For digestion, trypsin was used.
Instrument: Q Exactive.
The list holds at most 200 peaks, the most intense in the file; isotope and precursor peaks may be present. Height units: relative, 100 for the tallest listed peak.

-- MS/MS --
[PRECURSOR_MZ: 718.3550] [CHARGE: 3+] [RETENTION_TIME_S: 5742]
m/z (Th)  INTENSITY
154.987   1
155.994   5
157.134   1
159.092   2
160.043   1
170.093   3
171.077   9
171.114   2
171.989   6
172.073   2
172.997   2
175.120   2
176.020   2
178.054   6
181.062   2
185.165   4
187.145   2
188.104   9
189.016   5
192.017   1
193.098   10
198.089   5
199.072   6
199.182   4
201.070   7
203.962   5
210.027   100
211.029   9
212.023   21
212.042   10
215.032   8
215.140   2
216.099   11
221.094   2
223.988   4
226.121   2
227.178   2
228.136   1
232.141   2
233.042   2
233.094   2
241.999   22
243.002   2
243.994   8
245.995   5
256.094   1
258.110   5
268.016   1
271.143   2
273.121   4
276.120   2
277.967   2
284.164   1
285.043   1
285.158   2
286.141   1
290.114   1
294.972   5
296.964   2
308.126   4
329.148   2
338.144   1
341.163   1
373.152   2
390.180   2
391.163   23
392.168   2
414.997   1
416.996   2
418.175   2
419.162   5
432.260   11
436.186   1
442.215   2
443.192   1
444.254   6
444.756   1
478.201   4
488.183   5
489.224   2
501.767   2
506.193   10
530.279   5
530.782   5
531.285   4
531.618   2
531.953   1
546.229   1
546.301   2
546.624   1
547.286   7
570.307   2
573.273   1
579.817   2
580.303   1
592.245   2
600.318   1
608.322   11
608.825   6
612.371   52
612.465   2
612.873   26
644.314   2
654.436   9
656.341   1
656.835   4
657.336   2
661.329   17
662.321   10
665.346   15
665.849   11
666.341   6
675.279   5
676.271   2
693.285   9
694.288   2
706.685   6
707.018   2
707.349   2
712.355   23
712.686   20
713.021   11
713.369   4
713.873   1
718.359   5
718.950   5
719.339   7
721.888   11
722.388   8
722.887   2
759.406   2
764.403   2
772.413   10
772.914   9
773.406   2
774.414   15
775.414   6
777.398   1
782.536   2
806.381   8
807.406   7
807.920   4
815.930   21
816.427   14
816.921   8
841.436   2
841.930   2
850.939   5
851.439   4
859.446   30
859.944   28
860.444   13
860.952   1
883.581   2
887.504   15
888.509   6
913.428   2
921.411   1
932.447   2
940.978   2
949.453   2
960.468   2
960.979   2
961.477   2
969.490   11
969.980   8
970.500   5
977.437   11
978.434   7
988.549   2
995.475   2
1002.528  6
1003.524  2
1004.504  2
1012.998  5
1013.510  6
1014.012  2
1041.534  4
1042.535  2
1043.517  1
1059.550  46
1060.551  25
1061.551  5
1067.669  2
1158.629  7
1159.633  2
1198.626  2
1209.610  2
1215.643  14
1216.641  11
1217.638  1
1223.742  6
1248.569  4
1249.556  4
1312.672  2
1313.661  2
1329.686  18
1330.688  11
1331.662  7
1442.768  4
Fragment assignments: 432.260 = y3 | 547.286 = y4 | 661.329 = y5 | 774.414 = y6 | 887.504 = y7 | 444.254 = y7++ | 1002.528 = y8 | 501.767 = y8++ | 1059.550 = y9 | 530.279 = y9++ | 1158.629 = y10 | 579.817 = y10++ | 1215.643 = y11 | 608.322 = y11++ | 1329.686 = y12 | 665.346 = y12++ | 1442.768 = y13 | 721.888 = y13++ | 772.413 = y14++ | 815.930 = y15++ | 859.446 = y16++ | 940.978 = y17++ | 969.490 = y18++ | 1012.998 = y19++ | 216.099 = b2 | 273.121 = b3 | 436.186 = b4 | 1041.534 = y9-H2O | 656.341 = y12-H2O++ | 656.835 = y12-NH3++ | 713.369 = y13-NH3++ | 850.939 = y16-NH3++ | 198.089 = b2-H2O | 199.072 = b2-NH3 | 256.094 = b3-NH3 | 418.175 = b4-H2O | 419.162 = b4-NH3 | 506.193 = b5-NH3 | 592.245 = b6-H2O | 693.285 = b7-H2O | 806.381 = b8-H2O | 977.437 = b10-H2O | 1248.569 = b13-H2O | 995.475 = b19-NH3++ | 188.104 = a2 | 712.355 = p-H2O+++ | 718.359 = p+++ | 172.073 = int(NG) | 187.145 = int(TI-CO) | 193.098 = int(GY-CO) | 199.182 = int(LL-CO) | 215.140 = int(TI) | 221.094 = int(GY) | 227.178 = int(LL) | 228.136 = int(IN) | 258.110 = int(SST-H2O) | 271.143 = int(NGV) | 276.120 = int(SST) | 285.158 = int(ING) | 286.141 = int(GDL) | 290.114 = int(SGY-H2O) | 308.126 = int(SGY) | 329.148 = int(GVGD) | 444.756 = y7++ 13C | 530.782 = y9++ 13C | 531.285 = y9++ 13C2 | 608.825 = y11++ 13C | 657.336 = y12-NH3++ 13C | 665.849 = y12++ 13C | 694.288 = b7-H2O 13C | 712.686 = p-H2O+++ 13C | 713.021 = p-H2O+++ 13C2 | 713.873 = y13-NH3++ 13C | 722.388 = y13++ 13C | 722.887 = y13++ 13C2 | 772.914 = y14++ 13C | 775.414 = y6 13C | 816.427 = y15++ 13C | 816.921 = y15++ 13C2 | 851.439 = y16-NH3++ 13C | 859.944 = y16++ 13C | 860.444 = y16++ 13C2 | 860.952 = y16++ 13C3 | 888.509 = y7 13C | 978.434 = b10-H2O 13C | 1003.524 = y8 13C | 1042.535 = y9-H2O 13C | 1060.551 = y9 13C | 1061.551 = y9 13C2 | 1159.633 = y10 13C | 1216.641 = y11 13C | 1217.638 = y11 13C2 | 1330.688 = y12 13C
Peptide call: QSGYSSTINGVGDLLNDREK, confident
Chemical formula: C89H145N27O35 | Bond coverage: 17 of 19 | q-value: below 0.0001 | Neutral mass: 2152.043 Da